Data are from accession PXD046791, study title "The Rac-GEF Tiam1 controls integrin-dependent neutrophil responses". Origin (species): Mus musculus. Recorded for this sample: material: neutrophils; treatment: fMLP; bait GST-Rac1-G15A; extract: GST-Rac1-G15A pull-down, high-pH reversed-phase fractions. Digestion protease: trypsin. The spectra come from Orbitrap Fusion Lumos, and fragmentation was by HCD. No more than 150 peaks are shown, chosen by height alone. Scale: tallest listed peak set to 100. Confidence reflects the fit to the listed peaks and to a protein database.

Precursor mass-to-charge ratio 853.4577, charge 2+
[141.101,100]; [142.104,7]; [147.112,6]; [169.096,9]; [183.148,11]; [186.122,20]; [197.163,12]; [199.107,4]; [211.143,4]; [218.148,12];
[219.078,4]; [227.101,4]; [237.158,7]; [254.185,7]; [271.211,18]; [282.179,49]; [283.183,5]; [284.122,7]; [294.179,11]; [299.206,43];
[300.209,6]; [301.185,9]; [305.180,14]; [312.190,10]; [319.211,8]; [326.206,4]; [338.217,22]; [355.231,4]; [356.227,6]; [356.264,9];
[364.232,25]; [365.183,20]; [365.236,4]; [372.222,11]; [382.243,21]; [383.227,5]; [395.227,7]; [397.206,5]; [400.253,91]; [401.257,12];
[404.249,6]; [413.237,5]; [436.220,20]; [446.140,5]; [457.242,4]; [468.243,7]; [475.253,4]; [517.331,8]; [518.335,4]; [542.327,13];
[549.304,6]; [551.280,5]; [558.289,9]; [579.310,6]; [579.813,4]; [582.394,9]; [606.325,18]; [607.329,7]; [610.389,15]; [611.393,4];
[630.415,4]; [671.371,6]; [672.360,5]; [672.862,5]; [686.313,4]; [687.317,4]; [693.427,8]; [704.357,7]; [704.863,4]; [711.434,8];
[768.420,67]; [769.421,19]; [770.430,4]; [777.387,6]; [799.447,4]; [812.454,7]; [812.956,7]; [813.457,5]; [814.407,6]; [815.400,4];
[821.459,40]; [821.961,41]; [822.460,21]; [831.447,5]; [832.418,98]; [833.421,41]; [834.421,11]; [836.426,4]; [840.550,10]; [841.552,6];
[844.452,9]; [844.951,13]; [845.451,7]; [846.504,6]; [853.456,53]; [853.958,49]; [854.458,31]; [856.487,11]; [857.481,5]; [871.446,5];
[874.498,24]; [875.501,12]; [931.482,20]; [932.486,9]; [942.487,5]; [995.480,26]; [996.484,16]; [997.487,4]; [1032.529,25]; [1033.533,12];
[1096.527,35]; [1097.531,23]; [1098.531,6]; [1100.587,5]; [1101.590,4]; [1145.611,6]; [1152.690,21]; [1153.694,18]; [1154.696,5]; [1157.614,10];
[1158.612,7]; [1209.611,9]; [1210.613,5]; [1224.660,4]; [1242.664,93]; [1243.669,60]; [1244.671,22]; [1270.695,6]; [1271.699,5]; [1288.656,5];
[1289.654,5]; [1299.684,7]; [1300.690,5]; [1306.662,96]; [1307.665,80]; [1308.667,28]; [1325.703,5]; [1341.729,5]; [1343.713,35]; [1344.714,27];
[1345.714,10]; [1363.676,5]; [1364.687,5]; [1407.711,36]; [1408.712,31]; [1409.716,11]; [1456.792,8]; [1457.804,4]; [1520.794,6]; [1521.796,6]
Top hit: K(+58.01)LTPITYPQGLAM(+15.99)AK (0.40)
Measured neutral mass: 1704.901 Da
Identified fragments: 147.112 -> y1; 218.148 -> y2; 365.183 -> y3; 436.220 -> y4; 549.304 -> y5; 606.325 -> y6; 1100.587 -> b9; 1157.614 -> b10; 579.310 -> b10++; 1270.695 -> b11; 1341.729 -> b12; 671.371 -> b12++; 301.185 -> y3-CH4SO; 372.222 -> y4-CH4SO; 542.327 -> y6-CH4SO; 814.407 -> y8-NH3; 1288.656 -> y12-NH3; 282.179 -> b2-H2O; 383.227 -> b3-H2O; 821.459 -> precursor-CH4SO++; 844.452 -> precursor-H2O++; 844.951 -> precursor-NH3++; 853.456 -> precursor++; 283.183 -> b2-H2O isotope; 579.813 -> b10++ isotope; 607.329 -> y6 isotope; 821.961 -> precursor-CH4SO++ isotope; 822.460 -> precursor-CH4SO++ 2nd isotope; 845.451 -> precursor-NH3++ isotope; 853.958 -> precursor++ isotope; 854.458 -> precursor++ 2nd isotope; 1101.590 -> b9 isotope; 1158.612 -> b10 isotope; 1271.699 -> b11 isotope; 1289.654 -> y12-NH3 isotope